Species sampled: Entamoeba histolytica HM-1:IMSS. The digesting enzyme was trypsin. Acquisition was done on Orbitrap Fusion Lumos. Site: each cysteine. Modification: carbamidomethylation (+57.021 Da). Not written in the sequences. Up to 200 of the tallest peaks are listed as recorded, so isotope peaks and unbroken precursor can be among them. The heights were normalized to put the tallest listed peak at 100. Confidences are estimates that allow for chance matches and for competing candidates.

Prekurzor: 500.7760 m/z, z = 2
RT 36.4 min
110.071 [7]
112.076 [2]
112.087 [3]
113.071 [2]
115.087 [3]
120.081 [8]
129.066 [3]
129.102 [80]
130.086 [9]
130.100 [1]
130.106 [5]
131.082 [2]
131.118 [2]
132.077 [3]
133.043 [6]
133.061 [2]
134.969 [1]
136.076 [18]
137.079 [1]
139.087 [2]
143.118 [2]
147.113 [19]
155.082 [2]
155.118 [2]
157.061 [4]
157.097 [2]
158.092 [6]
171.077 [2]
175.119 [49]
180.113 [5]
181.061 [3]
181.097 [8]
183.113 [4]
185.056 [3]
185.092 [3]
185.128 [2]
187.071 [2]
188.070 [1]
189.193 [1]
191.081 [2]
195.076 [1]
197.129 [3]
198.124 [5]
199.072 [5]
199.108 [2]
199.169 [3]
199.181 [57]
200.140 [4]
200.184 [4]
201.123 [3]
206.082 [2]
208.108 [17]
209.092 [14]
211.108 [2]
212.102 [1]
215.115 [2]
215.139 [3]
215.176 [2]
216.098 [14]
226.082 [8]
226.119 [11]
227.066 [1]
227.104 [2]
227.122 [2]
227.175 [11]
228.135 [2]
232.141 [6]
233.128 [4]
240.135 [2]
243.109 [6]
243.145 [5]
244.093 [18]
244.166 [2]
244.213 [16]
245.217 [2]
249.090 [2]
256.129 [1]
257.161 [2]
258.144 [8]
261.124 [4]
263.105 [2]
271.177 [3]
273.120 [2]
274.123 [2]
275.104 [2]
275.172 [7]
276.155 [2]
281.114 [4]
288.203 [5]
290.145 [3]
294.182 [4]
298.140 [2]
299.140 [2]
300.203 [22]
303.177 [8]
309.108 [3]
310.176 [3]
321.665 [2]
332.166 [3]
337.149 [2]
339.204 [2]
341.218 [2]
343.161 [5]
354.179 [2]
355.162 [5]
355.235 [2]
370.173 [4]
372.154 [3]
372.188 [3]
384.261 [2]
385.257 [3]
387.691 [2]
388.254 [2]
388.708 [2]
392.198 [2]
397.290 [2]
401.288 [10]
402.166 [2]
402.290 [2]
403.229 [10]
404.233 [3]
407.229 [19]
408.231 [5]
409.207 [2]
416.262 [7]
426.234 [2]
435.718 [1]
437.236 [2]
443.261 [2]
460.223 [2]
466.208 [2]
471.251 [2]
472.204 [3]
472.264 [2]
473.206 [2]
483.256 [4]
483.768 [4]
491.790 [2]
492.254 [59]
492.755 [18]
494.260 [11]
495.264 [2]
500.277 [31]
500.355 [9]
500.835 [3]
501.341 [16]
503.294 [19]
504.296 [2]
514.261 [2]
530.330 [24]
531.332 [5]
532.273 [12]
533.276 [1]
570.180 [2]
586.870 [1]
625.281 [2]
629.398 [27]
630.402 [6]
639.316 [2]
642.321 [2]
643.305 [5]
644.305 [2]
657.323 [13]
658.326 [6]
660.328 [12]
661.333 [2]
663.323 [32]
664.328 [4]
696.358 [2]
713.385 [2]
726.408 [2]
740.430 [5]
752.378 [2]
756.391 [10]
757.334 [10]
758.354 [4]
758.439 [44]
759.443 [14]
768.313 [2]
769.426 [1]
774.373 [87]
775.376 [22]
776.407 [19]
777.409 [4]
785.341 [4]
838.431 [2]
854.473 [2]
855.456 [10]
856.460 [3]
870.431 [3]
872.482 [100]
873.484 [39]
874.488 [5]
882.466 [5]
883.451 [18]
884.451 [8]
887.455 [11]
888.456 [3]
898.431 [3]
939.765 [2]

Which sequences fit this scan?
{"LINQEIDR": "very high, 99%"}

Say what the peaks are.
175.12 y1, 290.15 y2, 403.23 y3, 532.27 y4, 660.33 y5, 774.37 y6, 387.69 y6^2+, 887.46 y7, 227.18 b2, 341.22 b3, 158.09 y1-NH3, 273.12 y2-NH3, 514.26 y4-H2O, 642.32 y5-H2O, 643.31 y5-NH3, 321.67 y5-H2O^2+, 870.43 y7-NH3, 435.72 y7-NH3^2+, 199.18 a2, 372.15 internal-NQE, 112.09 imm R-NH3, 200.18 a2 13C, 404.23 y3 13C, 533.28 y4 13C, 644.31 y5-NH3 13C, 661.33 y5 13C, 775.38 y6 13C, 888.46 y7 13C
Another precursor seems to contribute: KNEVELIR, charge 2, m/z 500.79; its peaks: 243.15 b2, 288.20 y2, 372.19 b3, 401.29 y3, 530.33 y4, 629.40 y5, 713.39 b6, 758.44 y6, 872.48 y7